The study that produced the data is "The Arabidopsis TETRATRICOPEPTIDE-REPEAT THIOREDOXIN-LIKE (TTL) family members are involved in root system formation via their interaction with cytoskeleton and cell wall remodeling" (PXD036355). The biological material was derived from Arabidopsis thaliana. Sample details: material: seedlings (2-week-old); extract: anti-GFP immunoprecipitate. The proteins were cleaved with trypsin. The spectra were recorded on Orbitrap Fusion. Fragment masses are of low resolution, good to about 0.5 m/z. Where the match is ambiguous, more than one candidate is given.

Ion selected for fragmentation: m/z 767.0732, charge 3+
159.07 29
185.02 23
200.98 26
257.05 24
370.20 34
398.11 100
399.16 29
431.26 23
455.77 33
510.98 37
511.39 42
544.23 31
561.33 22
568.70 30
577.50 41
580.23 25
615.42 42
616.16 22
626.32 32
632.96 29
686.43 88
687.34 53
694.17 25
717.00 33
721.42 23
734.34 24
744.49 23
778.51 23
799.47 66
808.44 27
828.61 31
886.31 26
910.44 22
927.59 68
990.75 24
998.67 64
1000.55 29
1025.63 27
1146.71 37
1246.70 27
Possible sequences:
1. [+26.0157]-AGGGEISQQQATFAQIAAIAAAAK, 35%
2. none of these, 65%
Fragment ions: [(370.20, "a5"), (398.11, "b5"), (399.16, "b5 M+1"), (431.26, "y5"), (511.39, "b6"), (544.23, "y6"), (568.70, "b12-H2O 2+"), (577.50, "b12 2+"), (580.23, "b7-H2O"), (615.42, "y7"), (686.43, "y8"), (778.51, "y16-H2O 2+"), (799.47, "y9"), (910.44, "y10-NH3"), (927.59, "y10"), (998.67, "y11"), (1246.70, "y13")]